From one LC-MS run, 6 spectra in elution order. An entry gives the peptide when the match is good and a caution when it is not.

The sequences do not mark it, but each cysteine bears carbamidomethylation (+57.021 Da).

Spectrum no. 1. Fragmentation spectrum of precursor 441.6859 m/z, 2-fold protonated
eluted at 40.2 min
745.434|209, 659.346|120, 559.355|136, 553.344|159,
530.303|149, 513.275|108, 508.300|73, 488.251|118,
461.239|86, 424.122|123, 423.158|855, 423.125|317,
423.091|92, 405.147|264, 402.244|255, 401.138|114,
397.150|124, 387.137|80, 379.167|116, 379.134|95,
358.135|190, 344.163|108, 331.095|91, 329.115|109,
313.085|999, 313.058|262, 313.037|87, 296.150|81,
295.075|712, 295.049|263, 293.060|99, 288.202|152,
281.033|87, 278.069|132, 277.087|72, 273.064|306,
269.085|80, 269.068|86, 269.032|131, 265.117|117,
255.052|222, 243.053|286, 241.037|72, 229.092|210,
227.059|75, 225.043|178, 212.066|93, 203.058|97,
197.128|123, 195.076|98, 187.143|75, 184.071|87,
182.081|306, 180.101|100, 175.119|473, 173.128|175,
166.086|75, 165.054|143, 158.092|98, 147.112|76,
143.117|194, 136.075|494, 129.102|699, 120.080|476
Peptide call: NNEPVM[Oxidation]Y [toss-up, 40%]; another sequence or form [toss-up, 60%]
Peak identities: 182.08 is y(1) | 329.12 is y(2) | 229.09 is b(2) | 358.14 is b(3) | 265.12 is y(2)-CH4SO | 461.24 is y(4)-CH4SO | 212.07 is b(2)-NH3 | 136.08 is Y immonium

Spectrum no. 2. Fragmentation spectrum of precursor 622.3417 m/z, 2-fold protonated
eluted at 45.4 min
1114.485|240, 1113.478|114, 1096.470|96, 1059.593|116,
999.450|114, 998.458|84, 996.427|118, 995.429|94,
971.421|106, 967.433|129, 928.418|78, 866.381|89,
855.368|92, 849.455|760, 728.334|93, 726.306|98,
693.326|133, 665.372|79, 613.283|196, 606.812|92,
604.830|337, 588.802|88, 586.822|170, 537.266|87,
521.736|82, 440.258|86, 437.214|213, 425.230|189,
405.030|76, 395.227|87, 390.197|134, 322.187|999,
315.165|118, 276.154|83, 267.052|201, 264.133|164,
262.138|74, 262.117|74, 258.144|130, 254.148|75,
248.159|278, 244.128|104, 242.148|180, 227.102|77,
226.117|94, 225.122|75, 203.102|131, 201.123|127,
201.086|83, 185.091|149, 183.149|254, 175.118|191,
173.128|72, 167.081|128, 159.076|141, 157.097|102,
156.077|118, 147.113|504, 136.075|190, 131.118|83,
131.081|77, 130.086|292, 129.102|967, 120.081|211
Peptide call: PSPLPSPQPAPR [likely, 75%]; another sequence or form [long shot, 25%]
Peak identities: 175.12 is y(1) | 440.26 is y(4) | 665.37 is y(6) | 849.46 is y(8) | 425.23 is y(8)(2+) | 1059.59 is y(10) | 185.09 is b(2) | 395.23 is b(4) | 167.08 is b(2)-H2O | 264.13 is b(3)-H2O | 157.10 is a(2) | 254.15 is a(3)

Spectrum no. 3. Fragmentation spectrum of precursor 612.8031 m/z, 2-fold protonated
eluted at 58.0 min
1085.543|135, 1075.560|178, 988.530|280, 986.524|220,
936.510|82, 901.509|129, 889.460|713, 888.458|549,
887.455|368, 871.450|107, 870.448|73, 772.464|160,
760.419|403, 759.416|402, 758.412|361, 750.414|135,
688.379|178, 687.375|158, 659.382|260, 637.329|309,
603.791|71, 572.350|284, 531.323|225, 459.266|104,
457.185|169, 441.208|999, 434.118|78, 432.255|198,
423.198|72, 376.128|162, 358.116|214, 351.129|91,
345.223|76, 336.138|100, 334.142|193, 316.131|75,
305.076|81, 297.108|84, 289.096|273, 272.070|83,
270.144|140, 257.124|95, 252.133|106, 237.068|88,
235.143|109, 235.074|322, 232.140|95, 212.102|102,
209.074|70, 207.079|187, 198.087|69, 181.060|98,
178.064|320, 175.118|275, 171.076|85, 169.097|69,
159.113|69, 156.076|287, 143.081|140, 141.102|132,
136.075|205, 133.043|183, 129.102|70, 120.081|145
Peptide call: CQSVLPVPSTH [near certain, 99%]
Backbone bonds with an ion: 7 of 10
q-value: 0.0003
From protein: cGMP-dependent protein kinase 1 (PRKG1, Q13976)
Protein's organism: Homo sapiens
Peak identities: 156.08 is y(1) | 257.12 is y(2) | 441.21 is y(4) | 637.33 is y(6) | 750.41 is y(7) | 936.51 is y(9) | 289.10 is b(2) | 376.13 is b(3) | 423.20 is y(4)-H2O | 272.07 is b(2)-NH3 | 358.12 is b(3)-H2O | 457.19 is b(4)-H2O | 133.04 is a(1)

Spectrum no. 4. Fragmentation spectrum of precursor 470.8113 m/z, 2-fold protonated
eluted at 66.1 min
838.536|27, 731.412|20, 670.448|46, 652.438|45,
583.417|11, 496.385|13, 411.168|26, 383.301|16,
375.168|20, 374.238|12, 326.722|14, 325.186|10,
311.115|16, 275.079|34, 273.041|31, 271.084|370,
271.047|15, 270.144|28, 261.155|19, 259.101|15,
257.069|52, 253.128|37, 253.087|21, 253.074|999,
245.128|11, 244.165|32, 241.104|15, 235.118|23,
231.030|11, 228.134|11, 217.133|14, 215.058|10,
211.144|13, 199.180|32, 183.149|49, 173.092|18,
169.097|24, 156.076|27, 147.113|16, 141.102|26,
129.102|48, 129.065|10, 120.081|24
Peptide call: LLQVILNK [toss-up, 60%]; another sequence or form [toss-up, 40%]
Peak identities: 147.11 is y(1) | 261.16 is y(2) | 374.24 is y(3) | 244.17 is y(4)(2+) | 129.10 is y(1)-H2O | 199.18 is a(2)

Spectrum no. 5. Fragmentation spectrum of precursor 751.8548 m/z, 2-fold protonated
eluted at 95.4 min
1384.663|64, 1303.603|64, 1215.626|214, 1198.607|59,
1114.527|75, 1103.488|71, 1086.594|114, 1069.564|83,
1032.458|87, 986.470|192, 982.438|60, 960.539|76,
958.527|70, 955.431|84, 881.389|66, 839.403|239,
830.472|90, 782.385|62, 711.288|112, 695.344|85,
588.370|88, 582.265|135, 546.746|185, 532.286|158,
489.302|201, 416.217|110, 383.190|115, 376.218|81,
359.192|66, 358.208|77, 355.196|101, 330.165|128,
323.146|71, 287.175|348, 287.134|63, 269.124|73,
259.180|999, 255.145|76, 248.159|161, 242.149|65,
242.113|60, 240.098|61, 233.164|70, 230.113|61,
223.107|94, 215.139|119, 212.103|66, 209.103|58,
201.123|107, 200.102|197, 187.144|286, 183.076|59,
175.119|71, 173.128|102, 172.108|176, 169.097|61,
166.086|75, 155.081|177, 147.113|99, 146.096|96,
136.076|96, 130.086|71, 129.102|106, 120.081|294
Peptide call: QASLADCLNHAVGF [very likely, 85%]; another sequence or form [long shot, 15%]
Backbone bonds with an ion: 6 of 13
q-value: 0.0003
From protein: Exportin-T (XPOT, O43592)
Protein's organism: Homo sapiens
Peak identities: 166.09 is y(1) | 223.11 is y(2) | 1032.46 is y(9) | 1103.49 is y(10) | 1303.60 is y(12) | 200.10 is b(2) | 287.13 is b(3) | 183.08 is b(2)-NH3 | 269.12 is b(3)-H2O | 383.19 is b(4)-NH3 | 955.43 is b(9)-H2O | 546.75 is b(10)-H2O(2+) | 582.27 is b(11)-H2O(2+) | 172.11 is a(2) | 323.15 is int(NHA) | 120.08 is F immonium

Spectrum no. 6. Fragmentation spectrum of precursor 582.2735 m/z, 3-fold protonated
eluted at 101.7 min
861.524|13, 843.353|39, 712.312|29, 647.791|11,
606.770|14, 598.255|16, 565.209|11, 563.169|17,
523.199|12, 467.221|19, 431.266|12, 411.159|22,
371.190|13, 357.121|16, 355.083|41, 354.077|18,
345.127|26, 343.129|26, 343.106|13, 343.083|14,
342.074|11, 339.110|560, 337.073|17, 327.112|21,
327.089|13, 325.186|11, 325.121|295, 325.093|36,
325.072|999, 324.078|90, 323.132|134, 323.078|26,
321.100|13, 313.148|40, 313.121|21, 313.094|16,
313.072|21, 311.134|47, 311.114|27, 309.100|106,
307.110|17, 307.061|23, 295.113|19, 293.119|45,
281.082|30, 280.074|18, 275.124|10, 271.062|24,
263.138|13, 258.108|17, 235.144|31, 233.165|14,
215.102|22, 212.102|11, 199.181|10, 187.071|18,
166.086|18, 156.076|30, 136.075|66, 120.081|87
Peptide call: VDFLGEAGIMGQFSHH [toss-up, 55%]; another sequence or form [toss-up, 45%]
Peak identities: 156.08 is y(1) | 712.31 is y(6) | 843.35 is y(7) | 215.10 is b(2) | 275.12 is y(2)-H2O | 120.08 is F immonium

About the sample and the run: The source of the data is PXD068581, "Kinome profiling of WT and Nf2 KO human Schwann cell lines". The sample was obtained from Homo sapiens. Sample conditions: strain: hTERT ipn02.3 2lambda Schwann cell line; material: cultured Schwann cells; genotype: NF2 knockout; clone: NF2 knockout clone 3; medium: DMEM with 10% fetal bovine serum; extract: multiplexed kinase inhibitor bead (MIB) enrichment. Cleaved with trypsin. How were the spectra acquired? On Q Exactive HF, using HCD.